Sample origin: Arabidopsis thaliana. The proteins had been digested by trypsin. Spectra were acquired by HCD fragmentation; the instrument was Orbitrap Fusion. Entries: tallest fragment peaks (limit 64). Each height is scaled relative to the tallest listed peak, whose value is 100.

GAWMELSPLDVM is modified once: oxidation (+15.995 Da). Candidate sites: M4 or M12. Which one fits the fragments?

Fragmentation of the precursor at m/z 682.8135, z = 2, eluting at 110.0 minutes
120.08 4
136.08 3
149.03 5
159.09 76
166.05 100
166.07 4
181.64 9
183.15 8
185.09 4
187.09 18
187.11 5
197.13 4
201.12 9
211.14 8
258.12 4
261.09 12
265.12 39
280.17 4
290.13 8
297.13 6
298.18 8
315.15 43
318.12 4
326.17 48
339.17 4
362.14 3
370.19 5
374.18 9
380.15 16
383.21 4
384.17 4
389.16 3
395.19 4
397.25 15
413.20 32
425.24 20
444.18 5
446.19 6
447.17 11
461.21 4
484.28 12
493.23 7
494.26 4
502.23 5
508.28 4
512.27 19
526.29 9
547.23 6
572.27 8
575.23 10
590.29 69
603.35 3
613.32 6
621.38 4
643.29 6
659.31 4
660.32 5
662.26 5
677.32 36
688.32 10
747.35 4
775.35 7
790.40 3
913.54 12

Localized to M12: GAWMELSPLDVM[Oxidation]. Fits M12, not M4: y1 at 166.05, y2 at 265.12 and y5 at 590.29.

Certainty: confident, 99%
Identified fragments:
166.05  y1
159.09  imm W
590.29  y5
326.17  internal-PLD
315.15  b3
265.12  y2
677.32  y6
413.20  internal-SPLD
425.24  internal-PLDV
380.15  y3
261.09  internal-ME
447.17  internal-WME
575.23  b5
688.32  b6
374.18  internal-MEL
201.12  y2-CH4SO
526.29  y5-CH4SO
572.27  y5-H2O
211.14  internal-PL
183.15  internal-PL-CO
298.18  internal-LSP
775.35  b7
493.23  y4
547.23  a5
613.32  y6-CH4SO
446.19  b4
297.13  b3-H2O
660.32  a6
185.09  internal-SP
258.12  internal-AW
747.35  a7
461.21  internal-MELS
659.31  y6-H2O
280.17  internal-LSP-H2O
362.14  y3-H2O
790.40  y7